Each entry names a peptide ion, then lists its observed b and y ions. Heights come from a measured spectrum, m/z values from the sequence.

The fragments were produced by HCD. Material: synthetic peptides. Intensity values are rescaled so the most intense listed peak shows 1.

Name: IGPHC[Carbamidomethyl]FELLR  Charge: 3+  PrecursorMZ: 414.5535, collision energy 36
837.429;1.00 = y6, 175.119;0.58 = y1, 677.398;0.43 = y5, 401.287;0.38 = y3, 974.488;0.31 = y7, 487.747;0.28 = y7++,
530.330;0.20 = y4, 288.203;0.19 = y2, 171.113;0.08 = b2, 536.274;0.03 = y8++, 564.785;0.03 = y9++, 405.224;0.02 = b4,
841.366;0.02 = b7

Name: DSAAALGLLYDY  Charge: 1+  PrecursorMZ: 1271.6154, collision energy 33
586.283;1.00 = b7, 416.178;0.62 = b5, 345.140;0.44 = b4, 699.367;0.41 = b8, 529.262;0.23 = b6, 274.103;0.18 = b3,
297.108;0.10 = y2, 460.171;0.09 = y3, 812.451;0.04 = b9, 182.081;0.03 = y1, 203.066;0.03 = b2, 573.255;0.02 = y4

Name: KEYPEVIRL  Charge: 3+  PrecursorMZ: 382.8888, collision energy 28
401.287;1.00 = y3, 500.355;0.89 = y4, 421.208;0.87 = b3, 647.304;0.41 = b5, 288.203;0.37 = y2, 518.261;0.25 = b4,
132.102;0.20 = y1, 629.398;0.18 = y5, 258.145;0.07 = b2, 201.147;0.03 = y3++, 363.729;0.03 = y6++

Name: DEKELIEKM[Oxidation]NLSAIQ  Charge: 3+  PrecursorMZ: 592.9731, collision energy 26
147.076;1.00 = y1, 759.379;0.43 = b13++, 815.921;0.21 = b14++, 728.383;0.18 = b6, 260.160;0.17 = y2, 615.298;0.12 = b5,
680.345;0.09 = b11++, 857.425;0.09 = b7, 723.861;0.07 = b12++, 623.803;0.06 = b10++, 502.214;0.04 = b4, 245.077;0.03 = b2,
373.172;0.03 = b3, 331.198;0.02 = y3

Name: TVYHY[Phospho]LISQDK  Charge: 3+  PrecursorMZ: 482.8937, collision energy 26
623.779;1.00 = y9++, 477.230;0.20 = y4, 542.247;0.18 = y8++, 673.313;0.18 = y10++, 201.123;0.11 = b2, 946.428;0.11 = y7,
590.314;0.10 = y5, 857.359;0.09 = b6, 262.140;0.05 = y2, 147.113;0.04 = y1, 744.275;0.03 = b5, 703.398;0.02 = y6,
970.443;0.01 = b7

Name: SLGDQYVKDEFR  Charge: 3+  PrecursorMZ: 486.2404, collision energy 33
628.799;1.00 = y10++, 694.352;0.44 = y5, 793.420;0.33 = y6, 322.187;0.26 = y2, 566.257;0.22 = y4, 956.484;0.21 = y7,
201.123;0.18 = b2, 451.230;0.15 = y3, 542.775;0.14 = y8++, 600.288;0.10 = y9++, 175.119;0.07 = y1, 478.745;0.07 = y7++,
685.341;0.06 = y11++, 347.680;0.04 = y5++, 397.214;0.02 = y6++, 1084.542;0.02 = y8